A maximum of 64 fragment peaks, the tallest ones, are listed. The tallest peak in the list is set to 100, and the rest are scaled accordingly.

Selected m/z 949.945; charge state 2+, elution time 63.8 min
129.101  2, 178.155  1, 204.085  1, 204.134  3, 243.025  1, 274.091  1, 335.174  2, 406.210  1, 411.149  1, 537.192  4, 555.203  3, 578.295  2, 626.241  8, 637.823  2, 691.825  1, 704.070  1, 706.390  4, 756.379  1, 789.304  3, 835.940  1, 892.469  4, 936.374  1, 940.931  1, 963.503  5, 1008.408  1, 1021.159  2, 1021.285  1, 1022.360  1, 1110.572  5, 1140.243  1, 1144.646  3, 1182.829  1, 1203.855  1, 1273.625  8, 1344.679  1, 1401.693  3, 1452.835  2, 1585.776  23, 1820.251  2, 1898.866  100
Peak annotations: y2 +GK = 204.134, y3 +M = 335.174, y4 +A = 406.210, y6 +AT = 578.295, y7 +K = 706.390, y8 +W = 892.469, y9 +A = 963.503, y10 +F = 1110.572, y11 +Y = 1273.625, y12 +A = 1344.679, y13 +G = 1401.693, y15 +PS = 1585.776, b4 = 411.149, b6 +SG = 555.203, b7 +A = 626.241, b8 +Y = 789.304, b9 +F = 936.374, y1-H2O = 129.101, b6-H2O = 537.192, precursor-H2O²⁺ = 940.931, precursor = 1898.866
Sequence: (pyro)-QSDPSGAYFAWKATAMGK [secure, 99%]
Modified residues: cyclisation to pyroglutamate on the N-terminus; Chemical formula: C86H123N21O26S; Calculated monoisotopic mass: 1897.8669 Da; Intensity explained: 88%; Bond coverage: 13 of 17; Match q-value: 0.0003; Measured neutral mass: 1897.875 Da; Stretches of unproven order: Q1-D3, A13-T14, G17-K18

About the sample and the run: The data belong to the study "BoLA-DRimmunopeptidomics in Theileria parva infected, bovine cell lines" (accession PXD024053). Organism of origin: Bos taurus. Prep note: protease digestion skipped.